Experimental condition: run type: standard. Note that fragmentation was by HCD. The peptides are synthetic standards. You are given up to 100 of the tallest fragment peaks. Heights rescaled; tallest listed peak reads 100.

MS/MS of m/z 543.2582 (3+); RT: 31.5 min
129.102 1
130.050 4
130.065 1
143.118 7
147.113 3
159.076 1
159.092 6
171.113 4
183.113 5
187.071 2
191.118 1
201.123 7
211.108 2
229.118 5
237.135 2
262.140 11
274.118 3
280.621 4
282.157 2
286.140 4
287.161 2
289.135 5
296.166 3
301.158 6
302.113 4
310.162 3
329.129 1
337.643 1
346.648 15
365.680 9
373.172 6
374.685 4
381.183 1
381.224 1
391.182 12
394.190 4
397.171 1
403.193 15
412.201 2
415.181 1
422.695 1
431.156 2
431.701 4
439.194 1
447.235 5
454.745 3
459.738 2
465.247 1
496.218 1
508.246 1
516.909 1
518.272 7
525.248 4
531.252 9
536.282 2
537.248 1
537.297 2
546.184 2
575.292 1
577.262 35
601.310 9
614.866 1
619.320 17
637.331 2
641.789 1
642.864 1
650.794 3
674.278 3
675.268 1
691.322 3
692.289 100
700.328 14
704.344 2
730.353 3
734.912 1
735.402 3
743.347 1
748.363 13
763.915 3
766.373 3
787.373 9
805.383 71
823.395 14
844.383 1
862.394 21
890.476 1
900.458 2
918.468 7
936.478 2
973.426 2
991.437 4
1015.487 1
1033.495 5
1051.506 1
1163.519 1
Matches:
* EVVHATEGLDWEDK (0.99)
Modifications: none; Calculated mass: 1626.7526 Da; Precursor mass error: +0.1 ppm; Measured neutral mass: 1626.753 Da
Assigned peaks: 147.113 [y1], 262.140 [y2], 391.182 [y3], 577.262 [y4], 289.135 [y4^2], 692.289 [y5], 346.648 [y5^2], 403.193 [y6^2], 862.394 [y7], 431.701 [y7^2], 991.437 [y8], 496.218 [y8^2], 1163.519 [y10], 650.794 [y11^2], 700.328 [y12^2], 229.118 [b2], 465.247 [b4], 536.282 [b5], 637.331 [b6], 766.373 [b7], 823.395 [b8], 412.201 [b8^2], 936.478 [b9], 1051.506 [b10], 129.102 [y1-H2O], 373.172 [y3-H2O], 280.621 [y4-NH3^2], 674.278 [y5-H2O], 675.268 [y5-NH3], 337.643 [y5-H2O^2], 844.383 [y7-H2O], 422.695 [y7-H2O^2], 973.426 [y8-H2O], 641.789 [y11-H2O^2], 691.322 [y12-H2O^2], 211.108 [b2-H2O], 447.235 [b4-H2O], 518.272 [b5-H2O], 619.320 [b6-H2O], 310.162 [b6-H2O^2], 748.363 [b7-H2O], 374.685 [b7-H2O^2], 918.468 [b9-H2O], 459.738 [b9-H2O^2], 1033.495 [b10-H2O], 201.123 [a2], 143.118 [internal GL-CO], 159.076 [internal EG-CO], 171.113 [internal GL], 187.071 [internal EG], 237.135 [internal VH], 274.118 [internal DW-CO], 286.140 [internal GLD], 302.113 [internal DW], 415.181 [internal EGLD], 431.156 [internal DWE], 439.194 [internal HATE], 546.184 [internal DWED], 159.092 [imm. W]